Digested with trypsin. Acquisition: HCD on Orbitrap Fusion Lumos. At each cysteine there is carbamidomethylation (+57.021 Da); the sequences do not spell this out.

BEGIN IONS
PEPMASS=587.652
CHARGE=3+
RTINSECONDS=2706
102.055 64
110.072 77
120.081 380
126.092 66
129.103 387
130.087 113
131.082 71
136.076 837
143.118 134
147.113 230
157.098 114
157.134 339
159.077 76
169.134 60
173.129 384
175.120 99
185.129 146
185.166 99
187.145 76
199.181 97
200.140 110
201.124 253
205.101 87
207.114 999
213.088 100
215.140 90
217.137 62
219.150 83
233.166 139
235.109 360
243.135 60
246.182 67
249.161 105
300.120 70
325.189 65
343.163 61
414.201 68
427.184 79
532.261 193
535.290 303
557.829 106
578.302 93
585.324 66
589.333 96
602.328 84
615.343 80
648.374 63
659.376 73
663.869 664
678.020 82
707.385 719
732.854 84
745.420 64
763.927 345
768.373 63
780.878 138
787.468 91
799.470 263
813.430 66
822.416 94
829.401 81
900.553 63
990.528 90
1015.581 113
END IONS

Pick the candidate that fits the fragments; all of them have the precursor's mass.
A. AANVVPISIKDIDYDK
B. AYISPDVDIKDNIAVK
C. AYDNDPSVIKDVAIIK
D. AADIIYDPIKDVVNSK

B, AYISPDVDIKDNIAVK. Matched fragment ions of the b and y series: 1 for A, 12 for B, 4 for C and 2 for D.

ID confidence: very high
Interpreted peaks:
- y1, 147.113
- y2, 246.182
- y6, 659.376
- y7, 787.468
- y8, 900.553
- y9, 1015.581
- y10++, 557.829
- y11++, 615.343
- y12++, 663.869
- y13++, 707.385
- y14++, 763.927
- b2, 235.109
- y1-H2O, 129.103
- y1-NH3, 130.087
- a2, 207.114
- int. IA-CO, 157.134
- int. IS-CO, 173.129
- int. IA, 185.129
- int. IS, 201.124
- int. PD, 213.088
- int. SPD, 300.120
- int. DNI, 343.163
- int. DNIA, 414.201
- int. PDVD, 427.184
- Imm-Y, 136.076